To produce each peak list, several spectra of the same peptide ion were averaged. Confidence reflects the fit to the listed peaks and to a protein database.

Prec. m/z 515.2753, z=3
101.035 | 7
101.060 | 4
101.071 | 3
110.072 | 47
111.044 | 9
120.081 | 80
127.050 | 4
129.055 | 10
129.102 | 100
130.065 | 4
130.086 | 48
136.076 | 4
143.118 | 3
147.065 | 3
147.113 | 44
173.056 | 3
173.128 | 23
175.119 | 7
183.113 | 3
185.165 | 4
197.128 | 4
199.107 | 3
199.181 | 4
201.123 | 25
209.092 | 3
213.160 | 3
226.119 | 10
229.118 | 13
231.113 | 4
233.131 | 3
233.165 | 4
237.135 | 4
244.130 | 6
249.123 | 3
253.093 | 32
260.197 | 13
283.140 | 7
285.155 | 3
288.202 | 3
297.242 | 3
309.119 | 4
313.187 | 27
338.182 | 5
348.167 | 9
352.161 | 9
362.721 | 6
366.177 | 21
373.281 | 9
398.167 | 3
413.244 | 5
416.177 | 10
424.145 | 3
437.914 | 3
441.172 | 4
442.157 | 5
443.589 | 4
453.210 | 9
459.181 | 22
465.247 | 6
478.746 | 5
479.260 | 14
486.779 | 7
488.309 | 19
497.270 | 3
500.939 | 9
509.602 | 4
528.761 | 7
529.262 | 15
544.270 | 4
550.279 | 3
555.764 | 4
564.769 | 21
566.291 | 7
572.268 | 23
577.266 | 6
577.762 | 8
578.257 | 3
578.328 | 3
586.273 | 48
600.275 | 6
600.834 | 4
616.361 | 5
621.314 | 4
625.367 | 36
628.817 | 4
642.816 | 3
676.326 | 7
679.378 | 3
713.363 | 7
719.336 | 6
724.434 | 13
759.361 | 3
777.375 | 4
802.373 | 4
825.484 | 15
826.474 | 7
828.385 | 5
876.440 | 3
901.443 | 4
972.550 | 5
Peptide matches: {"(carb)-GDKDIFTVHDILK": "99%"}
Chemical formula: C69H110N18O22
Protein's organism: Escherichia coli
Order taken from the database: none
What each peak is:
| m/z | ion |
|---|---|
| 101.035 | b1+ |
| 110.072 | imm H |
| 120.081 | imm F |
| 129.102 | y1-H2O+ |
| 130.086 | y1-NH3+ |
| 147.113 | y1+ |
| 173.128 | int. TV-CO |
| 183.113 | int. TV-H2O |
| 201.123 | int. TV |
| 229.118 | int. DI |
| 231.113 | int. FT-H2O |
| 237.135 | int. VH |
| 244.130 | int. DK |
| 249.123 | int. FT |
| 253.093 | int. HD |
| 260.197 | y2+ |
| 313.187 | y5++ |
| 338.182 | int. TVH |
| 352.161 | int. VHD |
| 362.721 | y6++ |
| 366.177 | int. HDI |
| 373.281 | y3+ |
| 413.244 | y7++ |
| 441.172 | b4-H2O+ |
| 442.157 | b4-NH3+ |
| 443.589 | y11+++ |
| 453.210 | int. TVHD |
| 459.181 | b4+ |
| 465.247 | int. VHDI |
| 479.260 | int. HDIL |
| 486.779 | y8++ |
| 488.309 | y4+ |
| 509.602 | precursor-NH3+++ |
| 528.761 | b9++ |
| 544.270 | a5+ |
| 572.268 | b5+ |
| 577.266 | b10-H2O++ |
| 577.762 | b10-NH3++ |
| 578.257 | b10-NH3++ 13C |
| 586.273 | b10++ |
| 600.834 | y10++ |
| 625.367 | y5+ |
| 642.816 | b11++ |
| 719.336 | b6+ |
| 724.434 | y6+ |
| 802.373 | b7-H2O+ |
| 825.484 | y7+ |
| 826.474 | y7+ 13C |
| 901.443 | b8-H2O+ |
| 972.550 | y8+ |

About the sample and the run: Sample source (organism): Escherichia coli. Precursor fragmentation: HCD.